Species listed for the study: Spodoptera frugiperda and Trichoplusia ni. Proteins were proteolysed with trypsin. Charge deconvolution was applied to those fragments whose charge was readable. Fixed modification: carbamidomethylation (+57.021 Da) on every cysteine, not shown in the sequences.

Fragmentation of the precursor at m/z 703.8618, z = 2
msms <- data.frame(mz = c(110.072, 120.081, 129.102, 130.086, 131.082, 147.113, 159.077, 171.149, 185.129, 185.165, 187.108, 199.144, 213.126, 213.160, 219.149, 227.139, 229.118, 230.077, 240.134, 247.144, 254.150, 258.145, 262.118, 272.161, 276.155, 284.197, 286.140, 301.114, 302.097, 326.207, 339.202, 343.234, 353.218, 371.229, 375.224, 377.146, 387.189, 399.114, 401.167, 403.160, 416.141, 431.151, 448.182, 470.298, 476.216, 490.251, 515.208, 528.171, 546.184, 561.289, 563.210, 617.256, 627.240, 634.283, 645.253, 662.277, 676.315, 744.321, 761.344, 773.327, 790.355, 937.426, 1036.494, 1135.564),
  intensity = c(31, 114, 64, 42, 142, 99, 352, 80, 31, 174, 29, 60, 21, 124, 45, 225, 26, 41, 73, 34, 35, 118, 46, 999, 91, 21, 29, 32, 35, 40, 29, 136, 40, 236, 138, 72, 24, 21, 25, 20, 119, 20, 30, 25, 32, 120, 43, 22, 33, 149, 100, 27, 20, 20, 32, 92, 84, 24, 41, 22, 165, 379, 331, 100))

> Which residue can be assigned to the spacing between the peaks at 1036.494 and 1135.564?
Subtraction gives 99.070, which matches the residue mass of valine (V) (99.068).

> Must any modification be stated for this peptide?
No, none.

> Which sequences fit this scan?
SALVVFNDADVEK
Assignment confidence: confident, 99%
Next best: n/a

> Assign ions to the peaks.
120.081 is imm. F, 129.102 is y1-H2O, 130.086 is y1-NH3, 131.082 is a2, 147.113 is y1, 159.077 is b2, 171.149 is int. VV-CO, 185.129 is int. AL, 185.165 is int. LV-CO, 199.144 is int. VV, 213.160 is int. LV, 219.149 is int. VF-CO, 229.118 is int. VE, 230.077 is int. ND, 247.144 is int. VF, 254.150 is b3-H2O, 258.145 is y2-H2O, 262.118 is int. FN, 272.161 is b3, 276.155 is y2, 284.197 is int. ALV, 286.140 is int. ADV, 301.114 is int. NDA, 302.097 is int. DAD, 343.234 is a4, 353.218 is b4-H2O, 371.229 is b4, 375.224 is y3, 377.146 is int. FND, 401.167 is int. DADV, 416.141 is int. NDAD, 448.182 is int. FNDA, 470.298 is b5, 476.216 is int. VFND, 490.251 is y4, 561.289 is y5, 676.315 is y6, 773.327 is y7-NH3, 790.355 is y7, 937.426 is y8, 1036.494 is y9, 1135.564 is y10